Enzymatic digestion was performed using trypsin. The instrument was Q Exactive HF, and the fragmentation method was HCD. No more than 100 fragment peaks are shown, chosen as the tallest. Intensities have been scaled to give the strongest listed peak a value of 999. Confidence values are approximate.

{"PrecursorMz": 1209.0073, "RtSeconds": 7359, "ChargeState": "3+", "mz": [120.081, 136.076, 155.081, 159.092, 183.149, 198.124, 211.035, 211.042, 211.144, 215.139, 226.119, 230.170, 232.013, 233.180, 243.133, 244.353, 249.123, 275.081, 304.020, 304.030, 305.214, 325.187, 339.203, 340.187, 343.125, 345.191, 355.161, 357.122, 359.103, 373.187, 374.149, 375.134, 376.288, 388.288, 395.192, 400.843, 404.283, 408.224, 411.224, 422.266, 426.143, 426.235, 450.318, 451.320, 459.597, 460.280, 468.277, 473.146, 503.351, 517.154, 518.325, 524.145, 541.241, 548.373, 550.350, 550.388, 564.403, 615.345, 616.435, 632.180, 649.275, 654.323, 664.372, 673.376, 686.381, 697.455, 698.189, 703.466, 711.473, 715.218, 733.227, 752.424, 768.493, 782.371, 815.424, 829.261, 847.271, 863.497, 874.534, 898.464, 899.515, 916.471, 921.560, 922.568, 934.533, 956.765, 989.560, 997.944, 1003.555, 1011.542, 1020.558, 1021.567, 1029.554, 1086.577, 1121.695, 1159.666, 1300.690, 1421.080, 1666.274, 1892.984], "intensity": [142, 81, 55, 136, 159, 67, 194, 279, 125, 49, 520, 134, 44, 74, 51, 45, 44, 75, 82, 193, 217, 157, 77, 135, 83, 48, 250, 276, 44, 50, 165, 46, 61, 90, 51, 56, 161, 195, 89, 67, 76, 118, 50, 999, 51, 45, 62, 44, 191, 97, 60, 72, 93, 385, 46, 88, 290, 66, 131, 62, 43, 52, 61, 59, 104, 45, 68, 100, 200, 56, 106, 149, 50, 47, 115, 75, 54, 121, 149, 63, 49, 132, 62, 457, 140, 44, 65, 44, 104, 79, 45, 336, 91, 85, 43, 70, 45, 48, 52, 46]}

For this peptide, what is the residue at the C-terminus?
Lysine [K].

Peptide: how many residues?
27 residues.

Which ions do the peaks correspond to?
y1 +K[+304.2071] 451.320, y2 +V 550.388, y3 +F 697.455, y4 +A 768.493, y6 +PG 922.568, y7++ +L 518.325, b1 +[+304.2071]-V 404.283, b2 +V 503.351, b3 +L 616.435, b4 +S 703.466, b5 +C[+57.0215] 863.497, b6 +A 934.533, b7 +S 1021.567, b7-H2O 1003.555, a1 376.288, internal-PGA 226.119, internal-PQV 325.187, internal-LPGA 339.203, internal-PQE 355.161, internal-PGAF 373.187, internal-PQVT 426.235, internal-PQEW 541.241, internal-PQEWL 654.323, immonium F 120.081, immonium W 159.092, cleaved tag 305.214

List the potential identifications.
1) [+304.2071]-VVLSC[+57.0215]ASPQVTFLELTPQEWLPGAFVK[+304.2071] (confidence 0.99)

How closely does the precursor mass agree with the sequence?
The expected m/z is 1209.0047, making the error +2.2 ppm.